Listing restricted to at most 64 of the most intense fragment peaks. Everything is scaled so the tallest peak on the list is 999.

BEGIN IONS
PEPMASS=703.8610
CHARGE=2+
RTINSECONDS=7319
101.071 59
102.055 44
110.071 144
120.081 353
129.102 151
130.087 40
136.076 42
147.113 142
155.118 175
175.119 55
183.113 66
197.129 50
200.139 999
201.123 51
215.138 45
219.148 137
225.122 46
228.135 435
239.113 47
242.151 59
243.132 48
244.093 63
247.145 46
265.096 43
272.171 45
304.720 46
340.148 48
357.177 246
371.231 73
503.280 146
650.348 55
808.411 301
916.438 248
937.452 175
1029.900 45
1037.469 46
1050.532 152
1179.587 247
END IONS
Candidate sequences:
* NIELEGTFDQIK	high, 99%
Theoretical neutral mass: 1405.7089 Da; Explained intensity: 75%; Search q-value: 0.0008; Observed mass: 1405.707 Da; Residues the ladder does not order: N1-I2, G6-T7, D9-I11
Fragment assignments:
200.139 → a2
228.135 → b2
120.081 → immonium F
808.411 → y7
1179.587 → y10
357.177 → b3
937.452 → y8
1050.532 → y9
129.102 → y1-H2O
503.280 → y4
147.113 → y1
371.231 → y3-NH3
244.093 → internal DQ
242.151 → internal QI
101.071 → immonium Q
650.348 → y5
243.132 → internal IE
340.148 → b3-NH3
225.122 → internal IE-H2O
215.138 → internal IE-CO
102.055 → immonium E
130.087 → y1-NH3

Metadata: The protease used was trypsin. Instrument: Q Exactive.